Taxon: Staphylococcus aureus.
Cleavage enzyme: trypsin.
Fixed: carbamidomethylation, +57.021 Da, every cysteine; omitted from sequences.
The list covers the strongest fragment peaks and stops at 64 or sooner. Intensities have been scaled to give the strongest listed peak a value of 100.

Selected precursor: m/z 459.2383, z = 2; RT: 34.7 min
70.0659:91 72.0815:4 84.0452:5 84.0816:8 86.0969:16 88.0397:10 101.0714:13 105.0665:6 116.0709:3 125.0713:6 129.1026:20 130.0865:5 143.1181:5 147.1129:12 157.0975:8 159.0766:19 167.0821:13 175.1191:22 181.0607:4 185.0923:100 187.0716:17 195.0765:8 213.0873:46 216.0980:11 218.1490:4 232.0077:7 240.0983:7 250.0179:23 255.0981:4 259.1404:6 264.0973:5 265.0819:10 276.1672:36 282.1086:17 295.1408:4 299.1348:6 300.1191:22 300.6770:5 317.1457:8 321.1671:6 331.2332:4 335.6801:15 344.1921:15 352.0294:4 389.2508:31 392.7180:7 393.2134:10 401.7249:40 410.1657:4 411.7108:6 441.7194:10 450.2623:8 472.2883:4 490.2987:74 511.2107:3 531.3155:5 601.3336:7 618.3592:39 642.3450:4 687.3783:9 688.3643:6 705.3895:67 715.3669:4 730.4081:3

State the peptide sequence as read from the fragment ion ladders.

The 2+ precursor ion, m/z 459.2383, has neutral mass 916.462 Da.

y series, C-terminal end first, starting from the mass of water plus a proton (19.018):
y1 175.1191: +156.1013 = R
y2 276.1672: +101.0481 = T
y3 389.2508: +113.0836 = L/I
y4 490.2987: +101.0479 = T
y5 618.3592: +128.0605 = Q
y6 705.3895: +87.0303 = S
Intact peptide (MH+) less the final y ion: 212.08 = a gap (could be D + P, in either order)

b ions read from the N-terminal end; the starting point is a proton (1.007):
b2 213.0873: +212.0800 = a gap (could be D + P, in either order)
b3 300.1191: +87.0318 = S

So far the sequence reads [212.0800 Da]SQTLTR, with masses in place of the unread parts. Mass does not tell L from I, so L stands for either.

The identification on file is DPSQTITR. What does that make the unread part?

212.0800 Da is DP, whose residues add up to 212.080.
Its calculated mass is 916.461 Da, and the precursor gives 916.462.

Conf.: high
Peak annotations:
- a_2, 185.0923
- Imm-P, 70.0659
- y_4, 490.2987
- y_6, 705.3895
- b_2, 213.0873
- y_7++, 401.7249
- y_5, 618.3592
- y_2, 276.1672
- y_3, 389.2508
- y_1, 175.1191
- b_3, 300.1191
- b_3-H2O, 282.1086
- Imm-L/I, 86.0969
- y_6-H2O++, 344.1921
- Imm-Q, 101.0714
- int. SQ, 216.0980
- a_1, 88.0397
- y_7-NH3++, 393.2134
- y_6-H2O, 687.3783
- int. SQT, 317.1457
- b_2-H2O, 195.0765
- y_5-NH3, 601.3336
- y_7-H2O++, 392.7180
- y_6-NH3, 688.3643
- y_2-NH3, 259.1404
- int. SQT-H2O, 299.1348
- Imm-Q-NH3, 84.0452
- y_5-H2O++, 300.6770
- y_4-H2O, 472.2883
- b_4-H2O, 410.1657
- b_5-H2O, 511.2107